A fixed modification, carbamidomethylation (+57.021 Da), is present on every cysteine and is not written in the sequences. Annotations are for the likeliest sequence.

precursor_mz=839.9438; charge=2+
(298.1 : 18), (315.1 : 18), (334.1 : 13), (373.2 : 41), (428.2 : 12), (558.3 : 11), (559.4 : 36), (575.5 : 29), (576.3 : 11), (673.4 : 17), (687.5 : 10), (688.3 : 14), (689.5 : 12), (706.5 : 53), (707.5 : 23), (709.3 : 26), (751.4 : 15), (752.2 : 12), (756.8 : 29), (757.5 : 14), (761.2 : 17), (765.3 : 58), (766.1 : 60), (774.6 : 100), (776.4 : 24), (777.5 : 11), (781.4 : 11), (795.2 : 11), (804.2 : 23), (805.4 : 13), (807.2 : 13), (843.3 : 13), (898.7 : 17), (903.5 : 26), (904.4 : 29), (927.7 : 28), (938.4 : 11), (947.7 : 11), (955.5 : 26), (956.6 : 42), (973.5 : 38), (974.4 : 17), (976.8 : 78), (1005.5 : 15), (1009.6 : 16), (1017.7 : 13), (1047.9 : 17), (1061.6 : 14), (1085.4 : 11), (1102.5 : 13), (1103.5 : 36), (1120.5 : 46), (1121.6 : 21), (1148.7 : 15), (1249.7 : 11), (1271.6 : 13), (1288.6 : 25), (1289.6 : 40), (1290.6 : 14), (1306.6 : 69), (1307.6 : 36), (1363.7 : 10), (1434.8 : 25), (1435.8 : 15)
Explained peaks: [(373.2, "y3"), (559.4, "y4"), (706.5, "y5"), (947.7, "y7"), (1061.6, "y8"), (1148.7, "y9"), (1249.7, "y10"), (1363.7, "y11"), (973.5, "b9"), (1120.5, "b10"), (1306.6, "b11"), (1434.8, "b12"), (774.6, "b13^2"), (688.3, "y5-H2O"), (298.1, "b3-H2O"), (843.3, "b8-NH3"), (955.5, "b9-H2O"), (1102.5, "b10-H2O"), (1103.5, "b10-NH3"), (1288.6, "b11-H2O"), (1289.6, "b11-NH3"), (707.5, "y5 isotope"), (974.4, "b9 isotope"), (1121.6, "b10 isotope"), (1290.6, "b11-NH3 isotope"), (1307.6, "b11 isotope"), (1435.8, "b12 isotope")]
Sequence: DSLNTSNQIFWKLI
Assignment confidence: 0.99
Also possible: n/a
PTMs: none; Calculated monoisotopic mass: 1677.8726 Da; Error: +0.3 ppm; Explained intensity: 50%; Bonds covered: 10 of 13; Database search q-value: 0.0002; Species: Schizosaccharomyces pombe; Precursor neutral mass: 1677.873 Da

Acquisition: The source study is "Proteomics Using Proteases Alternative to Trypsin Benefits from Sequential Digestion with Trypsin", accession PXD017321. Taxon: Schizosaccharomyces pombe OY26. Sample conditions: strain: oy26; material: whole cell lysate; extract: in-gel digest with AspN. The enzyme used for digestion was Asp-N. Instrument: LTQ Orbitrap Elite, CID. Fragment m/z values are accurate only to about 0.5.